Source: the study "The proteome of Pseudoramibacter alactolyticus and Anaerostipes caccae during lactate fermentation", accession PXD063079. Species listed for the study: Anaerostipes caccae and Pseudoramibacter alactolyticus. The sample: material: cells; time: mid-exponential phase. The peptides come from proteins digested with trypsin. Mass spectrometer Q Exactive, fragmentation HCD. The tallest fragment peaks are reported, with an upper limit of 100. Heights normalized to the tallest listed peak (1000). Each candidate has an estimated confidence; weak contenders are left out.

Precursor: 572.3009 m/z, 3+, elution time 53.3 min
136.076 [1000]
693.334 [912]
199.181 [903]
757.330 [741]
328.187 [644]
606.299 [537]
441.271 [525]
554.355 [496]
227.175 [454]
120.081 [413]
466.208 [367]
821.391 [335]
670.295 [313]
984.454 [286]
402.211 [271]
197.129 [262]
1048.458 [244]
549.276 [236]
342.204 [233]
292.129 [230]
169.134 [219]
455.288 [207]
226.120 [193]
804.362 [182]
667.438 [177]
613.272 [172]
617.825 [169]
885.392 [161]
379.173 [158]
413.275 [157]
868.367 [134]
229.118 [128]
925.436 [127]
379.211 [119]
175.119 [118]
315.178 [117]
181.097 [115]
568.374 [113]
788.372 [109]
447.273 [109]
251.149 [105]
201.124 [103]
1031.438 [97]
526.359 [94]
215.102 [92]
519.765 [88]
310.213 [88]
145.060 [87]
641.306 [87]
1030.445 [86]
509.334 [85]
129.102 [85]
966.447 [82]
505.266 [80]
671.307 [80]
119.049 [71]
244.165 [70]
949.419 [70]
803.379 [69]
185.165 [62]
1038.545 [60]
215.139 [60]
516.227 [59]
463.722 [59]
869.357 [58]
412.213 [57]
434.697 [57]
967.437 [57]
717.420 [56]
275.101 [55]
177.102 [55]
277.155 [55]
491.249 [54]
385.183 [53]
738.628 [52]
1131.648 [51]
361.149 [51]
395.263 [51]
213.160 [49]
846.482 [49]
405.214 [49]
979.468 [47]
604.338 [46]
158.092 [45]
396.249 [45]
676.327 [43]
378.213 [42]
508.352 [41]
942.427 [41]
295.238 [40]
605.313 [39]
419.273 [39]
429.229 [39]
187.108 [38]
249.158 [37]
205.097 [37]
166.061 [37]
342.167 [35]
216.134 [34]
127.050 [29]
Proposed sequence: LIVDLIYQSGFSGM[+15.9949]R (firm, 99%)
Mods: oxidation on M14
Elemental formula: C77H123N19O23S
Mass error: +2.8 ppm
Matched intensity: 72%
Backbone bonds with an ion: 11 of 14
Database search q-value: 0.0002
Species: Anaerostipes caccae
Order taken from the database: V3-D4, G13-M14
Marked peaks: 120.081: immonium F, 127.050: int SG-H2O, 136.076: immonium Y, 145.060: int SG, 158.092: y1-NH3+, 175.119: y1+, 177.102: int GF-CO, 185.165: int IV-CO, 187.108: int VD-CO, 199.181: a2+, 201.124: int DL-CO, 205.097: int GF, 213.160: int IV, 215.102: int VD, 227.175: b2+, 229.118: int DL, 249.158: int IY-CO, 277.155: int IY, 292.129: int YQ, 315.178: y3-CH4SO+, 328.187: int IVD, 342.204: int DLI, 379.173: y3+, 402.211: y4-CH4SO+, 405.214: int IYQ, 413.275: a4+, 441.271: b4+, 466.208: y4+, 505.266: int DLIY, 526.359: a5+, 549.276: y5-CH4SO+, 554.355: b5+, 606.299: y6-CH4SO+, 613.272: y5+, 667.438: b6+, 670.295: y6+, 693.334: y7-CH4SO+, 757.330: y7+, 821.391: y8-CH4SO+, 868.367: y8-NH3+, 885.392: y8+, 984.454: y9-CH4SO+, 1030.445: y9-H2O+, 1048.458: y9+